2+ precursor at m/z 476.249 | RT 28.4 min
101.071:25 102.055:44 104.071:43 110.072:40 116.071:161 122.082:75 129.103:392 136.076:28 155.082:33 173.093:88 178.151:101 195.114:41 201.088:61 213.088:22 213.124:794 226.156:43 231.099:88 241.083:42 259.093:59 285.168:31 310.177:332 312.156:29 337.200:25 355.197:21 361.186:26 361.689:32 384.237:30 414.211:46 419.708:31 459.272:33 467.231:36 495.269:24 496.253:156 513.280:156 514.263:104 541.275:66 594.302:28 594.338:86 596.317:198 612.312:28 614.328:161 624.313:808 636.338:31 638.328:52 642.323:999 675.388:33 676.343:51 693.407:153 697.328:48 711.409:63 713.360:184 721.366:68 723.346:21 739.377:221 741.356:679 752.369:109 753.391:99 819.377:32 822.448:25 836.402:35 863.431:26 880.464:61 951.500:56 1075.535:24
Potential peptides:
1. EEVRQPPP: 0.99
Chemical formula: C41H66N12O14; Backbone bonds with an ion: 7 of 7; Organism: Homo sapiens; Measured neutral mass: 950.483 Da; Order taken from the database: none
Annotation:
- y(1)+, 116.07
- y(2)+, 213.12
- y(3)+, 310.18
- y(5)+, 594.34
- y(6)+, 693.41
- y(7)+, 822.45
- b(2)+, 259.09
- b(4)+, 514.26
- b(5)+, 642.32
- b(6)+, 739.38
- y(2)-H2O+, 195.11
- b(2)-H2O+, 241.08
- b(4)-H2O+, 496.25
- b(5)-H2O+, 624.31
- b(6)-H2O+, 721.37
- b(6)-H2O++, 361.19
- a(1)+, 102.06
- a(2)+, 231.10
- a(5)+, 614.33
- internal RQ, 285.17
- internal VRQ, 384.24
- internal EVRQ, 513.28
- imm Q, 101.07

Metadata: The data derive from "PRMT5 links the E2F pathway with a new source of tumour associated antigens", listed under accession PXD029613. The sample comes from Homo sapiens. Sample details: strain: HCT116; material: colon cancer cells. There was no protease digestion in this experiment. Spectra were acquired on Orbitrap Fusion Lumos.